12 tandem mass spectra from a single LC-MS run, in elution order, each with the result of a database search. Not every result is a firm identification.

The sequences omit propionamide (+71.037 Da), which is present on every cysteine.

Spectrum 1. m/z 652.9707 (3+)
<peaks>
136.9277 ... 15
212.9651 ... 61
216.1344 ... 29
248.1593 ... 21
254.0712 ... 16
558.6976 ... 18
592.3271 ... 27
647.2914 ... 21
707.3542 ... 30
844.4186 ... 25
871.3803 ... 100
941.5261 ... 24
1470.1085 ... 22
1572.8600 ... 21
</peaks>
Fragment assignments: y2 248.1593 | y6 592.3271 | y7 707.3542 | y8 844.4186 | y16^2 871.3803 | b2 216.1344 | precursor-NH3^3 647.2914
Ranked matches:
- SKGSYSCEVTHDGSTVTK (prob. 40%)

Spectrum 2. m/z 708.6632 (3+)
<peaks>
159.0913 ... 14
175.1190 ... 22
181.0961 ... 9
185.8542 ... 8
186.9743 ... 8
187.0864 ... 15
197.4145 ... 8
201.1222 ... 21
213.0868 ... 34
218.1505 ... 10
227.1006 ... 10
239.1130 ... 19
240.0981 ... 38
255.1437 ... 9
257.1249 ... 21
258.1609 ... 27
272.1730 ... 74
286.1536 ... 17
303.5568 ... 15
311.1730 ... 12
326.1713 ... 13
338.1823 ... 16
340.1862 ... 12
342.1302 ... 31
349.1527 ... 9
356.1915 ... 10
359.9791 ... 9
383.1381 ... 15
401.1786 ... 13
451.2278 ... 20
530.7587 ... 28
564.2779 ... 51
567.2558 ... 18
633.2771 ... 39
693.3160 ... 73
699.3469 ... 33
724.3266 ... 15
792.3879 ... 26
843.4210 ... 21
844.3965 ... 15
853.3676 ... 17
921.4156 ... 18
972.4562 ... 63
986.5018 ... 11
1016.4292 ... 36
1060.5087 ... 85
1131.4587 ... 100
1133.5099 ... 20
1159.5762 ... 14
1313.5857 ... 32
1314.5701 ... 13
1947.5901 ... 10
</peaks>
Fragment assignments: y1 175.1190 | y2 272.1730 | y4 564.2779 | y5 693.3160 | y6 792.3879 | y7 921.4156 | y9 1133.5099 | y9^2 567.2558 | b2 227.1006 | y2-NH3 255.1437 | b3-H2O 383.1381 | b5-H2O 633.2771 | b7-H2O 843.4210 | b8-H2O 972.4562 | b11-H2O 1313.5857 | internal PLE 340.1862 | internal EPD 342.1302
Ranked matches:
- EPCLHPLEPDEVEYEPR via the M+1 peak (prob. 99%)
Mods: only the fixed ones; Theoretical neutral mass: 2121.9677 Da; Explained intensity: 42%; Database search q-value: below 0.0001; Organism: Bos taurus

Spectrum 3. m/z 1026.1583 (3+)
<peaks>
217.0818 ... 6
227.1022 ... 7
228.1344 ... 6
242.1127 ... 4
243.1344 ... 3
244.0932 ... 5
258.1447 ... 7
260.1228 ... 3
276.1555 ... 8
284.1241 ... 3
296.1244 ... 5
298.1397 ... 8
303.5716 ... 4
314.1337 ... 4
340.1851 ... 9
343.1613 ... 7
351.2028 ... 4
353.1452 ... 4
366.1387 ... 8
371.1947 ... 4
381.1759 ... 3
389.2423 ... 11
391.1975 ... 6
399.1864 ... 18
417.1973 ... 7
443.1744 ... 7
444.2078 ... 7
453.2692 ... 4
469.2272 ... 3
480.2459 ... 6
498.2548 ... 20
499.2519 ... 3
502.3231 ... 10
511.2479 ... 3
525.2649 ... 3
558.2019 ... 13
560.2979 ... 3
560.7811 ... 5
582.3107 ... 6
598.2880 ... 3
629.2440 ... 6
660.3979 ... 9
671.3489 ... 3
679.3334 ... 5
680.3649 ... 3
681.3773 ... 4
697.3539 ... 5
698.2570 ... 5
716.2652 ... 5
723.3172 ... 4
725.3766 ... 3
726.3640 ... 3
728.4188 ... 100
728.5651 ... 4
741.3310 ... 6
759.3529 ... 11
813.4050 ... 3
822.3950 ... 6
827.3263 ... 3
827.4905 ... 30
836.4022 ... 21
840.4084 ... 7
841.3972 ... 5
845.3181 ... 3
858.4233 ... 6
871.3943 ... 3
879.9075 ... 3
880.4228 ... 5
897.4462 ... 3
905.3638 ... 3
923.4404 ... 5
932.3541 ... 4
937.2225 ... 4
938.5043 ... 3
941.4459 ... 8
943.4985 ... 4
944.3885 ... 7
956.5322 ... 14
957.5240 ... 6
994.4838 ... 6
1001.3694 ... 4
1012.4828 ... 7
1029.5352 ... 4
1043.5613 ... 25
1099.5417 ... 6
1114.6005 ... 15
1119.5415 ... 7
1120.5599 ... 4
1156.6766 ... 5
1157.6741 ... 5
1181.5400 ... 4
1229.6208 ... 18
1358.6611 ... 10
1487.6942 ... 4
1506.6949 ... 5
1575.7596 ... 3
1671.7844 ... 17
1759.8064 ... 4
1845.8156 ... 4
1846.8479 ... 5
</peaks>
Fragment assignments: y2 276.1555 | y3 389.2423 | y4 502.3231 | y6 728.4188 | y7 827.4905 | y8 956.5322 | y9 1043.5613 | y10 1114.6005 | y11 1229.6208 | y12 1358.6611 | y13 1487.6942 | y15 1671.7844 | y15^2 836.4022 | y16^2 879.9075 | y17^2 923.4404 | b2 217.0818 | b4 417.1973 | b7 759.3529 | b8 858.4233 | b18 1846.8479 | y2-H2O 258.1447 | y8-H2O 938.5043 | y16-NH3^2 871.3943 | b3-H2O 298.1397 | b4-H2O 399.1864 | b5-H2O 498.2548 | b7-H2O 741.3310 | b8-H2O 840.4084 | b8-NH3 841.3972 | b9-H2O 941.4459 | b10-H2O 1012.4828 | b11-H2O 1099.5417 | internal PE 227.1022 | internal TAS-H2O 242.1127 | internal EL 243.1344 | internal NE 244.0932 | internal TAS 260.1228 | internal PSE-H2O 296.1244 | internal PSE 314.1337 | internal PEL 340.1851 | internal VNE 343.1613 | internal PSEE 443.1744 | internal TVNE 444.2078 | internal PELL 453.2692 | internal PSEED 558.2019 | internal PELLE 582.3107 | internal PSEEDA 629.2440
Ranked matches:
- DTVTVNEVTASISSPSEEDASEVPELLEK via the M+1 peak (prob. 99%)
Mods: none; Theoretical neutral mass: 3074.4667 Da; Explained intensity: 69%; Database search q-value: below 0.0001; Organism: Bos taurus

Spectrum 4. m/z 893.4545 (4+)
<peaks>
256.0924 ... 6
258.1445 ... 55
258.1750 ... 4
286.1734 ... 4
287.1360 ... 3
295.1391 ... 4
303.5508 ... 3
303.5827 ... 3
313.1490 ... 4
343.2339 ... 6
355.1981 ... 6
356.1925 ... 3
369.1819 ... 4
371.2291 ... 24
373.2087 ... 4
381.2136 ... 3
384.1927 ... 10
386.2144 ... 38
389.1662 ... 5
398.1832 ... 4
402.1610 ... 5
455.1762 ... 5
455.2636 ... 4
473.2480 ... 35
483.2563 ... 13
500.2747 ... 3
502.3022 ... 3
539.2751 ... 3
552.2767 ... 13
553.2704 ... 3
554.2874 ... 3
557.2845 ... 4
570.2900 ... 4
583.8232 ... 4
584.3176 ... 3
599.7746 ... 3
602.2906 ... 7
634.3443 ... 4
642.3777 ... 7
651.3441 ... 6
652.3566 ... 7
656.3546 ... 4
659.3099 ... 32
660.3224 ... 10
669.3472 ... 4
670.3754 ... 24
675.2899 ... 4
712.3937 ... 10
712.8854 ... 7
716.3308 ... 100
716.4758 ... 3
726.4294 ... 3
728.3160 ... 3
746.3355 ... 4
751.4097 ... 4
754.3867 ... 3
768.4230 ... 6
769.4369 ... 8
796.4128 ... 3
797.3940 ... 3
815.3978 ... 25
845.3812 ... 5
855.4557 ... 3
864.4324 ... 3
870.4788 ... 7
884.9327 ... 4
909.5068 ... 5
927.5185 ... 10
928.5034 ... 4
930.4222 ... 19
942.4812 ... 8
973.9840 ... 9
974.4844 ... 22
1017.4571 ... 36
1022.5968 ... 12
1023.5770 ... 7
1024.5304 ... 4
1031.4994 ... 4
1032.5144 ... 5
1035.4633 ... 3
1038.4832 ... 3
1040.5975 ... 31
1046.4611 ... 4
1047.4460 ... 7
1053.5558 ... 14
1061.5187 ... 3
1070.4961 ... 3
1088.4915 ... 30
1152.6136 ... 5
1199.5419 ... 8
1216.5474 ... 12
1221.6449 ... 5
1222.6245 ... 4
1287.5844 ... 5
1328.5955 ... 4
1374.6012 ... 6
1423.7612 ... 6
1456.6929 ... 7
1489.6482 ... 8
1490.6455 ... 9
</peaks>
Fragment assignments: y4 386.2144 | y5 473.2480 | y6 602.2906 | y7 659.3099 | y8 716.3308 | y9 815.3978 | y10 930.4222 | y11 1017.4571 | y12 1088.4915 | y13 1216.5474 | y14 1287.5844 | y15 1374.6012 | y16 1489.6482 | b3 258.1445 | b4 371.2291 | b7 656.3546 | b8 769.4369 | b9 870.4788 | b10 927.5185 | b11 1040.5975 | b15 1423.7612 | y4-NH3 369.1819 | y9-H2O 797.3940 | y12-H2O 1070.4961 | y13-NH3 1199.5419 | y13-H2O^2 599.7746 | b10-H2O 909.5068 | b11-H2O 1022.5968 | a4 343.2339 | internal VSV 286.1734 | internal TNA 287.1360 | internal PTN-H2O 295.1391 | internal PTN 313.1490 | internal TLTG 373.2087 | internal SSVD 389.1662 | internal DSAQ 402.1610 | internal PTNAV 483.2563 | internal PTNAVS 570.2900 | y16 13C 1490.6455
Ranked matches:
- SAVLPSTLTGIPTNAVSVVSSVDSAQASDVGGESPGGR via the M+1 peak (prob. 98%)
Mods: none; Theoretical neutral mass: 3568.7857 Da; Explained intensity: 64%; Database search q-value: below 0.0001; Organism: Bos taurus

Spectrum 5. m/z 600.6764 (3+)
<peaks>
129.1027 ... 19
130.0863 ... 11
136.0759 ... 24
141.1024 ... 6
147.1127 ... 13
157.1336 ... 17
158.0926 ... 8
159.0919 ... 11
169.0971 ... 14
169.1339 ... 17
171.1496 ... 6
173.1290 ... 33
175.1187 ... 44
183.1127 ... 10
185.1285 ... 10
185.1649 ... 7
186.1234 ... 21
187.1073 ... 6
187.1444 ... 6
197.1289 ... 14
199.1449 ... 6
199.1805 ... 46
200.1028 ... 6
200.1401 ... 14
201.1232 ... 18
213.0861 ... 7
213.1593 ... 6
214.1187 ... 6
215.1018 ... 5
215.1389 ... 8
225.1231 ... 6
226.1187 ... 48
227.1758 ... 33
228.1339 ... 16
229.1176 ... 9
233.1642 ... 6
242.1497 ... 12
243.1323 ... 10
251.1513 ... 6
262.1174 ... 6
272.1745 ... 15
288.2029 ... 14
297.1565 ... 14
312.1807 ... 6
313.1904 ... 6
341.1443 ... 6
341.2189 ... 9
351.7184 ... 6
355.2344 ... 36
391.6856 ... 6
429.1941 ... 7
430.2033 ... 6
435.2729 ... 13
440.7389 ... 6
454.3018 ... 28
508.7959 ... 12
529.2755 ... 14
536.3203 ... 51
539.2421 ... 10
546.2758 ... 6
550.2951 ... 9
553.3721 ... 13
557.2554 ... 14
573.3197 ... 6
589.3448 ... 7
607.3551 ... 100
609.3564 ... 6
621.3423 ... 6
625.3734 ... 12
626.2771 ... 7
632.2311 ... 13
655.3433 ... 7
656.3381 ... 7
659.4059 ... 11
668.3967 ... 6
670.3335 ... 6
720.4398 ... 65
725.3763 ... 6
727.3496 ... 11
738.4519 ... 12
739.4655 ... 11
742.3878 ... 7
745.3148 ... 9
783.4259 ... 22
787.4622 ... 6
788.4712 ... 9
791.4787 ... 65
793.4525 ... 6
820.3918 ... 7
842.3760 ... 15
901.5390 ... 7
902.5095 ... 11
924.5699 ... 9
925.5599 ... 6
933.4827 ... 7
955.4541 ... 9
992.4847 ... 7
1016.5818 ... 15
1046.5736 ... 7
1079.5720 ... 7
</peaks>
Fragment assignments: y1 175.1187 | y2 288.2029 | y3 435.2729 | y4 536.3203 | y5 607.3551 | y6 720.4398 | y7 791.4787 | y9 1016.5818 | y9^2 508.7959 | b2 227.1758 | b3 355.2344 | b4 454.3018 | b5 553.3721 | b6 668.3967 | b7 783.4259 | b10 1079.5720 | y1-NH3 158.0926 | y5-H2O 589.3448 | y6-H2O^2 351.7184 | y8-NH3 902.5095 | a2 199.1805 | internal AL-CO 157.1336 | internal VV-CO 171.1496 | internal AL 185.1285 | internal VD-CO 187.1073 | internal VV 199.1449 | internal QA 200.1028 | internal QV-CO 200.1401 | internal DP 213.0861 | internal VD 215.1018 | internal PQ 226.1187 | internal QV 228.1339 | internal LQ 242.1497 | internal PQA 297.1565 | internal DPQ 341.1443 | internal LQV 341.2189
Ranked matches:
- LLQVVDDPQALATFLR via the M+1 peak (prob. 99%)
Mods: none; Theoretical neutral mass: 1797.9989 Da; Explained intensity: 56%; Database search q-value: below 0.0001; Organism: Bos taurus

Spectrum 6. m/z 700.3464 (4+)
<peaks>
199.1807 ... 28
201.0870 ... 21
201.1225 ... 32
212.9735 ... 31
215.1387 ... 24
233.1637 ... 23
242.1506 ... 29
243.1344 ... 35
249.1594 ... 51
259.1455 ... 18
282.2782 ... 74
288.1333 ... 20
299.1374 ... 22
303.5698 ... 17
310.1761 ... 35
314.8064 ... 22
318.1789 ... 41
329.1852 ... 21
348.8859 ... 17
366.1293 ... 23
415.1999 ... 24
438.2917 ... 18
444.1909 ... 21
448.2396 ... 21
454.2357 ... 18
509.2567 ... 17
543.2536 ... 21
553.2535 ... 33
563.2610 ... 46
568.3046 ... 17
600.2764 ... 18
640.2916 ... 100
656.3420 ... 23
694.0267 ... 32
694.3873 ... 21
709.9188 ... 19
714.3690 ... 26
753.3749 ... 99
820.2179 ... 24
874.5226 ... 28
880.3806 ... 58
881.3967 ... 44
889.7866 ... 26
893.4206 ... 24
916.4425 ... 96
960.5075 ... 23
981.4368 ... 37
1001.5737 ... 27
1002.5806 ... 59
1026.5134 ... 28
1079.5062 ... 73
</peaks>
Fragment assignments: y2 310.1761 | y4 553.2535 | y5 640.2916 | y6 753.3749 | y7 916.4425 | y8 1079.5062 | b4 444.1909 | b5 543.2536 | b6 656.3420 | b10 1026.5134 | internal SDY 366.1293 | internal WEV 415.1999
Ranked matches:
- GAWEVIGIEALTSDYLYYISNEYK via the M+1 peak (prob. 90%)
Mods: none; Theoretical neutral mass: 2796.3534 Da; Explained intensity: 34%; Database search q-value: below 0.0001; Organism: Bos taurus

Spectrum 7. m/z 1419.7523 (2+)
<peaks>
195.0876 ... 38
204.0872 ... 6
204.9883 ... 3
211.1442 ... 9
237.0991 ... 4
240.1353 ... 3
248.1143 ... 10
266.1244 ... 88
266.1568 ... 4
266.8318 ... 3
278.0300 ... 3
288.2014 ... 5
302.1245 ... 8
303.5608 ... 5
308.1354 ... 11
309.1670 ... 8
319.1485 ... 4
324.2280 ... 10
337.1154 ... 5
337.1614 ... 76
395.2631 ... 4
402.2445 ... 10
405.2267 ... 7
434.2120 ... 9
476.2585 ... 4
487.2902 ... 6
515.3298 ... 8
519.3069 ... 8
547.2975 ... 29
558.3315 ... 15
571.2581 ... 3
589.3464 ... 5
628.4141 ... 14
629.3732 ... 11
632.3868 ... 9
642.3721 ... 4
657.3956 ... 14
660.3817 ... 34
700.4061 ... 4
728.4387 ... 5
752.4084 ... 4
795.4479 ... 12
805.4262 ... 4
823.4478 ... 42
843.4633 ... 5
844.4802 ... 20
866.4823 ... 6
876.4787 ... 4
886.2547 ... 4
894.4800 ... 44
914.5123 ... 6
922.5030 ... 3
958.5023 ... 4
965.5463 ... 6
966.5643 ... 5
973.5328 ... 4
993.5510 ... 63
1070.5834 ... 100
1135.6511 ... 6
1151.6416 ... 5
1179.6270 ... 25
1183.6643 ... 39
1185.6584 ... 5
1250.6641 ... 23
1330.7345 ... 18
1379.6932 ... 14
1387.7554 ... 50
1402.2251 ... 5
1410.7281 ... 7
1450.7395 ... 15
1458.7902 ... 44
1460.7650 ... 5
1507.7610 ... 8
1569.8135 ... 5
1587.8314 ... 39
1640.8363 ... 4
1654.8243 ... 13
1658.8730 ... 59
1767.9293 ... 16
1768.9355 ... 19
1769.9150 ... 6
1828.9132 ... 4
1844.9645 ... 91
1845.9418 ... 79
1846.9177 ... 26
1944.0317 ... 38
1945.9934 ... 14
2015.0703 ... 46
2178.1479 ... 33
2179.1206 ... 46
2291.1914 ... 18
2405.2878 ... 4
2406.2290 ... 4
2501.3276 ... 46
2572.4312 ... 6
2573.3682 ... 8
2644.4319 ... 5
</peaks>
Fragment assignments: y2 288.2014 | y3 402.2445 | y4 515.3298 | y5 628.4141 | y7 844.4802 | y8 973.5328 | y9 1070.5834 | y10 1183.6643 | y11 1330.7345 | y12 1387.7554 | y13 1458.7902 | y14 1587.8314 | y15 1658.8730 | y16 1844.9645 | y17 1944.0317 | y18 2015.0703 | y20 2291.1914 | y22 2501.3276 | b2 195.0876 | b3 266.1244 | b4 337.1614 | b5 434.2120 | b6 547.2975 | b7 660.3817 | b8 823.4478 | b9 894.4800 | b10 993.5510 | b11 1179.6270 | b12 1250.6641 | b13 1379.6932 | b14 1450.7395 | b15 1507.7610 | b16 1654.8243 | b17 1767.9293 | y14-H2O 1569.8135 | b3-H2O 248.1143 | b4-H2O 319.1485 | b7-H2O 642.3721 | b8-H2O 805.4262 | b9-H2O 876.4787 | a4 309.1670 | a6 519.3069 | a7 632.3868 | a8 795.4479 | a9 866.4823 | a11 1151.6416 | precursor-NH3^2 1410.7281 | internal PI 211.1442 | internal AAP 240.1353 | internal PIL 324.2280 | internal APIL 395.2631 | internal PILY 487.2902 | internal PILYA 558.3315 | internal PILYAV 657.3956 | b17 13C 1768.9355
Ranked matches:
- GHAAPILYAVWAEAGFLPESELLNLR via the M+1 peak (prob. 99%)
Mods: none; Theoretical neutral mass: 2836.4912 Da; Explained intensity: 78%; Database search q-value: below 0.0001; Organism: Bos taurus

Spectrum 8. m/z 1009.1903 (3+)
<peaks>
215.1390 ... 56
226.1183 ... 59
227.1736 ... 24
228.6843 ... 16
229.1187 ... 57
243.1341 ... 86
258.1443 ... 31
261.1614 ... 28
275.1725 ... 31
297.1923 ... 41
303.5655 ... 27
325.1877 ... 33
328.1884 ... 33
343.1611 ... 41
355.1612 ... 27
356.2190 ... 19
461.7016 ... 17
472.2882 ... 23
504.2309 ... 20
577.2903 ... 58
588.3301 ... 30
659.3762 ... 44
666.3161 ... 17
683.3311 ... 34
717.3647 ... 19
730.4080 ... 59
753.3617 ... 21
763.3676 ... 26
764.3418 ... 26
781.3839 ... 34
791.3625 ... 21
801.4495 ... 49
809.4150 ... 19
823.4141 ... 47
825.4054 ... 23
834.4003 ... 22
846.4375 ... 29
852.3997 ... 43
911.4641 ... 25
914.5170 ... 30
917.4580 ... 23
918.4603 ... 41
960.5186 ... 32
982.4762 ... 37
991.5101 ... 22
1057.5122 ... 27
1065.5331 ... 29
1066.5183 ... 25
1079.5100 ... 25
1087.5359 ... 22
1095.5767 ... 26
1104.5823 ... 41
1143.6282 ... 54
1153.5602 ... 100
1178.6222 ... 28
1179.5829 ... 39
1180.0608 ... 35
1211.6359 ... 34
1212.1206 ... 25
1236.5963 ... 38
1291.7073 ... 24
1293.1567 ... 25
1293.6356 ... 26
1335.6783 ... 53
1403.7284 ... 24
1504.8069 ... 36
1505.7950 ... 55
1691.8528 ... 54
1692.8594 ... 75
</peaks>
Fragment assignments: y2 275.1725 | y5 588.3301 | y6 659.3762 | y7 730.4080 | y8 801.4495 | y9 914.5170 | y11 1143.6282 | b7 852.3997 | y2-NH3 258.1443 | b6-H2O 763.3676 | b6-NH3 764.3418 | b7-H2O 834.4003
Ranked matches:
- SFFWNVAPGAESAVASFITQLAAAEALQK via the M+1 peak (prob. 90%)
Mods: none; Theoretical neutral mass: 3023.5393 Da; Explained intensity: 18%; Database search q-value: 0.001; Organism: Bos taurus

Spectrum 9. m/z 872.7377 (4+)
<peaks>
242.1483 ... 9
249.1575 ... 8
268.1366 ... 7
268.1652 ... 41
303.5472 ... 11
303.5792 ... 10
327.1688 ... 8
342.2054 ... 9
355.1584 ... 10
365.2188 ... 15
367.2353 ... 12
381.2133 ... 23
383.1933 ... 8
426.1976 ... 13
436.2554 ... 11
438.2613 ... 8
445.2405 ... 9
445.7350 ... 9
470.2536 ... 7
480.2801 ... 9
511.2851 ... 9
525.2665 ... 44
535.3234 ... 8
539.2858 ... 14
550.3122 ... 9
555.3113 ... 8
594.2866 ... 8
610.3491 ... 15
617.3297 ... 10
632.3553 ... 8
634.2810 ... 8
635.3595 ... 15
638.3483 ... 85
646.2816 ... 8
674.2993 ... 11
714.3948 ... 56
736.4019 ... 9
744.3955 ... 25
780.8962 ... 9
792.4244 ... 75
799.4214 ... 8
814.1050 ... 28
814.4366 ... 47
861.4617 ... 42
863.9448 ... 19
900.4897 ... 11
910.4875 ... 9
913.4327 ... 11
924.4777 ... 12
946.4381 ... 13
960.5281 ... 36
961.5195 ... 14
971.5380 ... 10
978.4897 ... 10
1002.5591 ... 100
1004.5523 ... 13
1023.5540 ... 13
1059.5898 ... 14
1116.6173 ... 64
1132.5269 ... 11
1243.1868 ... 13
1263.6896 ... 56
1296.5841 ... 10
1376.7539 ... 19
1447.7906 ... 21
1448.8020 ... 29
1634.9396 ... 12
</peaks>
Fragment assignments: y3 381.2133 | y4 480.2801 | y5 617.3297 | y6 714.3948 | y7 861.4617 | y8 960.5281 | y9 1059.5898 | y10 1116.6173 | y11 1263.6896 | y11^2 632.3553 | y12 1376.7539 | y13 1447.7906 | y17^2 910.4875 | y24^2 1243.1868 | b6 539.2858 | b7 638.3483 | b9 792.4244 | b11 1002.5591 | a6 511.2851 | internal AVP 268.1652 | internal PAGE 355.1584 | internal PGPL 365.2188 | internal PLGV 367.2353 | internal PAGEA 426.1976 | internal PAGEAV 525.2665 | y13 13C 1448.8020
Ranked matches:
- IPAGEAVPGPLPLGVSVIDASVALFGVVFPHVSFK via the M+1 peak (prob. 90%)
Mods: none; Theoretical neutral mass: 3485.9326 Da; Explained intensity: 63%; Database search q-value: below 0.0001; Organism: Bos taurus

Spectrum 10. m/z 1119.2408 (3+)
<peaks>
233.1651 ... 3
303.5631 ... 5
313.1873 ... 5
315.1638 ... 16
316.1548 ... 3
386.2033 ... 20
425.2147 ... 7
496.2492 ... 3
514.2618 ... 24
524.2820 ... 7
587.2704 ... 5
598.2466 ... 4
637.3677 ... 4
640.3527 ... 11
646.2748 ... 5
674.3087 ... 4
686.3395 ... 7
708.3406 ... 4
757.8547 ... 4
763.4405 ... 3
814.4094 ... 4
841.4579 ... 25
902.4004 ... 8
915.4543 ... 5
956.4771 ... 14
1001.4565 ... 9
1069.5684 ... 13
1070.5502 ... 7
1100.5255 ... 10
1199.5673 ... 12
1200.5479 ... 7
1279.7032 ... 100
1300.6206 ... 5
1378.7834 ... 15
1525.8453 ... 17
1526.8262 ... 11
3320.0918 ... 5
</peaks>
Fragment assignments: y3 425.2147 | y4 524.2820 | y5 637.3677 | y7 841.4579 | y8 956.4771 | y9 1069.5684 | y11 1279.7032 | y11^2 640.3527 | y12 1378.7834 | y13 1525.8453 | b3 315.1638 | b4 386.2033 | b5 514.2618 | b9 1001.4565 | b10 1100.5255 | b12 1300.6206 | b5-H2O 496.2492 | internal LAQ 313.1873 | internal PQMMV 587.2704 | internal PQMMVV 686.3395
Ranked matches:
- SNLAQPQMMVVTDVSEVFVPLLDGFLVSYR via the M+1 peak (prob. 99%)
Mods: none; Theoretical neutral mass: 3353.7040 Da; Explained intensity: 77%; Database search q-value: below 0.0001; Organism: Bos taurus

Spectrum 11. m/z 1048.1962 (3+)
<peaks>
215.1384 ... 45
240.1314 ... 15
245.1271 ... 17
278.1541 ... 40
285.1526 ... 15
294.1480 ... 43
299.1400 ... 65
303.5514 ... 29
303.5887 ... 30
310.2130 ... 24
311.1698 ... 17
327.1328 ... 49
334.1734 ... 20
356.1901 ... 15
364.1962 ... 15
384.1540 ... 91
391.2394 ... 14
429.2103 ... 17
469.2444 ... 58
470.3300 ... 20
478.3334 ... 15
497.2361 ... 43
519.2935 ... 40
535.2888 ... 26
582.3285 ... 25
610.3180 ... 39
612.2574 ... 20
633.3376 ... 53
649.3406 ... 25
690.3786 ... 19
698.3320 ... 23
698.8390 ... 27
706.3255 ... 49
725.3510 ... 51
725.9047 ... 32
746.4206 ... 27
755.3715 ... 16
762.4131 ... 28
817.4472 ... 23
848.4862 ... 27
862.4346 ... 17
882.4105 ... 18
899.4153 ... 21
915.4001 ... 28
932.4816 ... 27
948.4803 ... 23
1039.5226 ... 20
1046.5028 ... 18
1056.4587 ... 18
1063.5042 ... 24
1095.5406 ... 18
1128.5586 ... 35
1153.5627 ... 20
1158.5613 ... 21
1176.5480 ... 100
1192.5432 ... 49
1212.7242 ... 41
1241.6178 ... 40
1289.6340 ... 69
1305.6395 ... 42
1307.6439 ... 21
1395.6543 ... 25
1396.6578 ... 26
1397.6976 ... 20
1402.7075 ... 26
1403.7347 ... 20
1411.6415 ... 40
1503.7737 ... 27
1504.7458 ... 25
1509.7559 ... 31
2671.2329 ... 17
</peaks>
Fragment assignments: y2 278.1541 | y3 391.2394 | y5 519.2935 | y6 633.3376 | y7 746.4206 | y8 817.4472 | y9 932.4816 | y11 1176.5480 | y12 1289.6340 | y13 1402.7075 | y14 1503.7737 | b2 327.1328 | b3 384.1540 | b4 497.2361 | b5 610.3180 | b6 725.3510 | b9 1056.4587 | b13 1411.6415 | y11-H2O 1158.5613 | a2 299.1400 | a4 469.2444 | a5 582.3285 | internal NGL 285.1526 | internal YGI 334.1734 | internal IANG 356.1901
Ranked matches:
- YYGILDPSM(ox)IANGLITLIEDDALNGAIMK via the M+2 peak (prob. 55%)
- YYGILDPSM(ox)IAN(deam)GLITLIEDDALNGAIMK via the M+1 peak (prob. 45%)
Organism: Bos taurus

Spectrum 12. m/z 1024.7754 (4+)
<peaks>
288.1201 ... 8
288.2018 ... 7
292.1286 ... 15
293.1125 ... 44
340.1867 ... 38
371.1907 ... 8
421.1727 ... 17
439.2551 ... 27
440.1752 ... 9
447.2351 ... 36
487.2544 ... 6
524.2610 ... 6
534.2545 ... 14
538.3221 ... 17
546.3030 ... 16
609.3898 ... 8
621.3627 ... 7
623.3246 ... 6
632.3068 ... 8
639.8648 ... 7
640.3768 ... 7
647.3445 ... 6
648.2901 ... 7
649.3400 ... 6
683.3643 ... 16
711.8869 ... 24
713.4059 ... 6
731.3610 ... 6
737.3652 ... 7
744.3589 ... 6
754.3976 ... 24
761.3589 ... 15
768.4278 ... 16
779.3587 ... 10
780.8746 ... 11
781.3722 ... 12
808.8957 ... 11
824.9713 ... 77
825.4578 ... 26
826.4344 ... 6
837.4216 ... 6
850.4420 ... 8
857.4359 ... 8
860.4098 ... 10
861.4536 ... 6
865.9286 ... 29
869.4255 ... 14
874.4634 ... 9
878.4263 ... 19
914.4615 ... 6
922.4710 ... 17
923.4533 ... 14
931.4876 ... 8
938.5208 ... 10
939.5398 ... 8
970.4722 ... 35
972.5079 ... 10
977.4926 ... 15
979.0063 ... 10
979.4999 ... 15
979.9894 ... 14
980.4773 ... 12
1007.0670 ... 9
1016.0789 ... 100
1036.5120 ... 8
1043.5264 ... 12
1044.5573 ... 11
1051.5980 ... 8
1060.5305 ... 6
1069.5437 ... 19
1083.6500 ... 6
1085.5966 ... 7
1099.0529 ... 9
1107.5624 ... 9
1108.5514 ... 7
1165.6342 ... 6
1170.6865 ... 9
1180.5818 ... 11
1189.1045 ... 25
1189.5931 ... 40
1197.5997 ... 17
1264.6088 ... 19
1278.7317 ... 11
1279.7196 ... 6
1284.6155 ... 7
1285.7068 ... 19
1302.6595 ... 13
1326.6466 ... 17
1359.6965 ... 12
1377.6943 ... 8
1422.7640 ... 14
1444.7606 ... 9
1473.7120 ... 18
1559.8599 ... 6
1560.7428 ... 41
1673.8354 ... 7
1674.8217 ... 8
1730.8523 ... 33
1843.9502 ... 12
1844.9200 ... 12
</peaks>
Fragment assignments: y3 447.2351 | y4 546.3030 | y5 683.3643 | y6 754.3976 | y7 869.4255 | y8 970.4722 | y9 1069.5437 | y10 1197.5997 | y11 1326.6466 | y12 1473.7120 | y12^2 737.3652 | y13 1560.7428 | y13^2 780.8746 | y14 1673.8354 | y14^2 837.4216 | y15 1730.8523 | y15^2 865.9286 | y16 1843.9502 | y16^2 922.4710 | y17^2 979.0063 | y18^2 1043.5264 | y19^2 1107.5624 | y20^2 1189.1045 | y22^2 1302.6595 | b2 293.1125 | b3 440.1752 | b6 779.3587 | b7 878.4263 | b8 977.4926 | b11 1264.6088 | b12 1377.6943 | y10-NH3 1180.5818 | y19-NH3^2 1099.0529 | b5-H2O 632.3068 | b6-H2O 761.3589 | b7-H2O 860.4098 | b9-H2O 1060.5305 | b12-H2O 1359.6965 | internal TEG 288.1201 | internal YQ 292.1286 | internal PIE 340.1867 | internal QEL 371.1907 | internal YQE 421.1727 | internal PIEV 439.2551 | internal FPIE 487.2544 | internal IYQE 534.2545 | internal PIEVV 538.3221 | y13^2 13C 781.3722 | y17^2 13C 979.4999
Ranked matches:
- EYFPIEVVTEGLLNIYQELLGLSFEQVTDAHVWNK via the M+2 peak (prob. 95%)
Mods: none; Theoretical neutral mass: 4093.0724 Da; Explained intensity: 55%; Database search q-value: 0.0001; Organism: Bos taurus

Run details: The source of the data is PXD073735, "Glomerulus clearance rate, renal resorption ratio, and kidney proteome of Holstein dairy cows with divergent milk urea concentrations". Sample source (organism): Bos taurus. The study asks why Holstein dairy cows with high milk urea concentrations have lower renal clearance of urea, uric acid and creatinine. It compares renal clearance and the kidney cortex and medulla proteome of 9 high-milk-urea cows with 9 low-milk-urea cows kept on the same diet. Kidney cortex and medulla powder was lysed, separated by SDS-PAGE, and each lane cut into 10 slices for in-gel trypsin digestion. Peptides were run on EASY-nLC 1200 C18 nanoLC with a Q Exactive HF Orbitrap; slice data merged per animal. Experimental condition: strain: German Holstein; material: kidney cortex and medulla; medium: total mixed ration, 15% crude protein. Proteins were digested with trypsin. The spectra were recorded on Q Exactive HF.